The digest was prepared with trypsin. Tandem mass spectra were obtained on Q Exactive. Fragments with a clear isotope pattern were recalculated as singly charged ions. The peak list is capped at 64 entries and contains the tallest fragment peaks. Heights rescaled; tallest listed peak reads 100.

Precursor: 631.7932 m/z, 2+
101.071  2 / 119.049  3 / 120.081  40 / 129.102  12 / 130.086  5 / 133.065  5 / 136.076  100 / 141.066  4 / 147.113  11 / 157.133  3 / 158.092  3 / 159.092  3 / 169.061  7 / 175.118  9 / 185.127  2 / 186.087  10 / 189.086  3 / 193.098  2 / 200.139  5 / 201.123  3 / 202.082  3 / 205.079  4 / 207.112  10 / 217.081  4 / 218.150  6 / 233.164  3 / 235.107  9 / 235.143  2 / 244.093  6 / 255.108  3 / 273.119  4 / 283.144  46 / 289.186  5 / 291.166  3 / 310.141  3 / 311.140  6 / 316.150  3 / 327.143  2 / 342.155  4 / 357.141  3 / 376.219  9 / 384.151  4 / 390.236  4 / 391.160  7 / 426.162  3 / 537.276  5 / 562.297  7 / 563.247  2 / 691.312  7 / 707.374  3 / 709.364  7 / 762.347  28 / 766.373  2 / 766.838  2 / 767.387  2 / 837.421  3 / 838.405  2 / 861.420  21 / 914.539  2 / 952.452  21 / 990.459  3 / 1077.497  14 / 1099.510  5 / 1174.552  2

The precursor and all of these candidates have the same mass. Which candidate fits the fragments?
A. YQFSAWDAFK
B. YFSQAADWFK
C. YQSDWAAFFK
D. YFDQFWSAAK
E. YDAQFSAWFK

Option D: YFDQFWSAAK.

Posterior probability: 0.99
Annotation: 101.071: Q immonium, 120.081: F immonium, 129.102: y1-H2O, 130.086: y1-NH3, 136.076: Y immonium, 147.113: y1, 159.092: W immonium, 200.139: y2-H2O, 201.123: y2-NH3, 218.150: y2, 244.093: int DQ, 283.144: a2, 289.186: y3, 311.140: b2, 376.219: y4, 391.160: int FDQ, 426.162: b3, 562.297: y5, 709.364: y6, 837.421: y7, 952.452: y8, 1099.510: y9